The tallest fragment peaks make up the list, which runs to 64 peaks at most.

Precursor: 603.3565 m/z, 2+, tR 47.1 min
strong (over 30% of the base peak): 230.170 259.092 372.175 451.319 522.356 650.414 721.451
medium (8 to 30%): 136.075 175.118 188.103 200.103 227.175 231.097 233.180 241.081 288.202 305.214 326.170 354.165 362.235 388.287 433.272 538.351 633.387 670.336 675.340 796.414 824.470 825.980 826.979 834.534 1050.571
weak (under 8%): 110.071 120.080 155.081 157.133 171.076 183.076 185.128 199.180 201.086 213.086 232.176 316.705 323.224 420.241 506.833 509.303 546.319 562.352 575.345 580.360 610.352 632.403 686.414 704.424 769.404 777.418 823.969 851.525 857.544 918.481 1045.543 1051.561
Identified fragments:
y1	451.319
y2	522.356
y3	650.414
y4	721.451
y5	834.534
b2	259.092
b3	372.175
y3-18	632.403
y3-17	633.387
y4-17	704.424
b2-18	241.081
b3-18	354.165
a2	231.097
int LA-28	157.133
int LA	185.128
int IL-28	199.180
int AQ	200.103
int IL	227.175
intact tag	305.214
Suggested sequence: EEILAQAK[TMTpro] - firm
Mods: a TMTpro tag on K8 | Chemical formula: C47[13C]7H93N11[15N]2O17 | Precursor error: -0.3 ppm | Explained intensity: 57% | Backbone bonds with an ion: 6 of 7 | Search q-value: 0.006 | Protein: Myosin-9 (MYH9, P35579) | Measured neutral mass: 1204.698 Da | Residues whose order the peaks leave open: none

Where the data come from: The material is from Homo sapiens. Digestion was done with trypsin. MS/MS on Orbitrap Exploris 480, fragmentation by HCD.